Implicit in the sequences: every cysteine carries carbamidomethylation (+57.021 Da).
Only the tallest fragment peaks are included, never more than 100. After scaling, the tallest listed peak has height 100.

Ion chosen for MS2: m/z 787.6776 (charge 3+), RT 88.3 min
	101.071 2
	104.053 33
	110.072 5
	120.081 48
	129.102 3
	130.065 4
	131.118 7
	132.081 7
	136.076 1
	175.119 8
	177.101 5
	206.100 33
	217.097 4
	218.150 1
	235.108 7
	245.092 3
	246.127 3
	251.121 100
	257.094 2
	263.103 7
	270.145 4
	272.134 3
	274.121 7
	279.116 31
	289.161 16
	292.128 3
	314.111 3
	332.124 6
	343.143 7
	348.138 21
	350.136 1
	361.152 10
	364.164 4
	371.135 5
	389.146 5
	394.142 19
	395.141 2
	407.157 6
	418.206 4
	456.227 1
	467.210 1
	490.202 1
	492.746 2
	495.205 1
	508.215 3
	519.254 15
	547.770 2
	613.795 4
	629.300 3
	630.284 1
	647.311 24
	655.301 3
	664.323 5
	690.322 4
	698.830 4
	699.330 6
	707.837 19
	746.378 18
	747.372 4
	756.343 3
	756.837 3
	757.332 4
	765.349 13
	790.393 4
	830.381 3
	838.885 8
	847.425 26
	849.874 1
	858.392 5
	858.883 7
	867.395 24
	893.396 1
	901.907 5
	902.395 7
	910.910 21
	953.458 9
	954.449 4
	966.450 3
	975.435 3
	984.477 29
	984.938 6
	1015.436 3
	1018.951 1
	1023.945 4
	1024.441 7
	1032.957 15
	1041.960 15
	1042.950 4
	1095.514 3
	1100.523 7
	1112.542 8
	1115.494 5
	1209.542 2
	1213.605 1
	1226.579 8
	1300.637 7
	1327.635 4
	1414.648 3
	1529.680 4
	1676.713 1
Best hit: MFS(fo)FSGFDSTNQHTVQTENR
Assignment confidence: 70%
Other candidates: MFSFS(fo)GFDSTNQHTVQTENR, 20%; another sequence or form, 10%
Organism: Homo sapiens; Measured neutral mass: 2360.011 Da
Fragment annotation (best match): y1 (175.119), y2 (289.161), y3 (418.206), y4 (519.254), y5 (647.311), y6 (746.378), y7 (847.425), y8 (984.477), y8++ (492.746), y9 (1112.542), y10 (1226.579), y10++ (613.795), y11 (1327.635), y11++ (664.323), y12++ (707.837), y13 (1529.680), y13++ (765.349), y14++ (838.885), y15++ (867.395), y16++ (910.910), y18++ (1041.960), y19++ (1115.494), b2 (279.116), b3 (394.142), y2-NH3 (272.134), y5-H2O (629.300), y5-NH3 (630.284), y9-NH3 (1095.514), y9-H2O++ (547.770), y12-H2O++ (698.830), y13-H2O++ (756.343), y13-NH3++ (756.837), y15-H2O++ (858.392), y15-NH3++ (858.883), y16-H2O++ (901.907), y16-NH3++ (902.395), y17-H2O++ (975.435), y18-H2O++ (1032.957), a2 (251.121), int(FS-H2O) (217.097), int(FS) (235.108), int(FS(fo)-H2O) (245.092), int(FS(fo)) (263.103), int(FSG) (292.128), int(S(fo)FS-H2O) (332.124), int(S(fo)FS) (350.136), int(S(fo)FSG) (407.157), Q immonium (101.071), M immonium (104.053), H immonium (110.072), F immonium (120.081), y12-H2O++ M+1 (699.330)

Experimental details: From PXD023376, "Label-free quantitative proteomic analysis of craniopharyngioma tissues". Sample origin: Homo sapiens. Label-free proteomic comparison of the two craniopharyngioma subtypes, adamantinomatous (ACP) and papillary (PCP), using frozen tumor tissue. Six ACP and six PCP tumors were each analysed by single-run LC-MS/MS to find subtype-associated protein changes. Conditions of this sample: material: tumor tissue; clinical group: adamantinomatous craniopharyngioma. Peptides were generated by digestion with trypsin. These are HCD spectra acquired on Q Exactive Plus.